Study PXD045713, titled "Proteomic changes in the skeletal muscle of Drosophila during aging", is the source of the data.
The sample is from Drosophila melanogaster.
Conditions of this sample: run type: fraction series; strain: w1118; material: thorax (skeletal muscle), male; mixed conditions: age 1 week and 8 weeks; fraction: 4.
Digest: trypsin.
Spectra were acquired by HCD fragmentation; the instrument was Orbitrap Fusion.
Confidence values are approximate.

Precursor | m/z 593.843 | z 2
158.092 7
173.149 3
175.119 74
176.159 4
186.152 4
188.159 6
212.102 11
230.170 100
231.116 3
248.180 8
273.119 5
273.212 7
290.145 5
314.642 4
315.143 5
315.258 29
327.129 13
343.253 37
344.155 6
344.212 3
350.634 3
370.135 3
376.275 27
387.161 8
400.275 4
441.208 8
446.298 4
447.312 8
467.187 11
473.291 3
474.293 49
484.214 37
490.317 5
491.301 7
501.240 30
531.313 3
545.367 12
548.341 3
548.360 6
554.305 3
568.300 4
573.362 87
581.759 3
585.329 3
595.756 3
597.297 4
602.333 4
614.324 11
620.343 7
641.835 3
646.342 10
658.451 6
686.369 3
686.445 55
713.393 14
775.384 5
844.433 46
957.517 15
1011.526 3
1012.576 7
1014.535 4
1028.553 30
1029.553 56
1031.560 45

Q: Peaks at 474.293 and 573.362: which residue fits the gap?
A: The interval measures 99.069 and matches valine (V), residue mass 99.068.

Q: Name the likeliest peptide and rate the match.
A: [+229.1629]-IMVIPNDR (almost certain)

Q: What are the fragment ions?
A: [(230.170, "cleaved tag"), (573.362, "b3"), (175.119, "y1"), (686.445, "b4"), (474.293, "b2"), (844.433, "y7"), (484.214, "y4-NH3"), (343.253, "b1"), (501.240, "y4"), (315.258, "a1"), (713.393, "y6"), (327.129, "internal PND"), (545.367, "a3"), (212.102, "internal PN"), (614.324, "y5"), (387.161, "y3-NH3"), (1012.576, "b7"), (158.092, "y1-NH3"), (658.451, "a4"), (273.119, "y2-NH3"), (290.145, "y2"), (446.298, "a2"), (597.297, "y5-NH3"), (585.329, "precursor-NH3^2"), (231.116, "internal MV")]